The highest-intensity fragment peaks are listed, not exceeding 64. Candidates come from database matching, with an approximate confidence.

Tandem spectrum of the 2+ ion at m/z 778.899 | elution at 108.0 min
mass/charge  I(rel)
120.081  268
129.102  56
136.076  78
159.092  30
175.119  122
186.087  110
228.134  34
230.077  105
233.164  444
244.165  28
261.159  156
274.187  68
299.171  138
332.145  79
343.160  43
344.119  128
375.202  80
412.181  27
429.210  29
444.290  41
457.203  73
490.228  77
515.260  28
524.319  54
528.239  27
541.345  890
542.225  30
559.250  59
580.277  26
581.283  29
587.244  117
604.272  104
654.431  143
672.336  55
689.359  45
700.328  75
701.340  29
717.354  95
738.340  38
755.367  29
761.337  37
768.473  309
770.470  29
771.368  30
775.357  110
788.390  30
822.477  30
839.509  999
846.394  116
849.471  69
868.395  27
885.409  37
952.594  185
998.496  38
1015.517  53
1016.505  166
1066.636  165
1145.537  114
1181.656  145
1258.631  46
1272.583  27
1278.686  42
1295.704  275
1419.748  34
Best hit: ANLLEGLAGAEDLDR [good, 90%]
Modifications: none
Formula: C65H109N19O25
Share of listed intensity explained: 14%
Precursor neutral mass: 1555.783 Da
Interpreted peaks: 175.119 y1 | 186.087 b2 | 299.171 b3 | 700.328 y6-H2O | 775.357 y7 | 846.394 y8 | 998.496 y10-H2O | 1016.505 y10 | 1145.537 y11 | 1258.631 y12
Likely also present: FINDNIANIPGIVR (2+), giving 261.159 b2 | 274.187 y2 | 375.202 b3 | 444.290 y4 | 490.228 b4 | 541.345 y5 | 604.272 b5 | 654.431 y6 | 717.354 b6 | 768.473 y7 | 788.390 b7 | 839.509 y8 | 952.594 y9 | 1015.517 b9 | 1066.636 y10 | 1181.656 y11 | 1295.704 y12

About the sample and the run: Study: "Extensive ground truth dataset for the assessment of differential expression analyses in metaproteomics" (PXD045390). Proteins were proteolysed with trypsin. Note that the data were acquired on Orbitrap Exploris 480 with HCD fragmentation.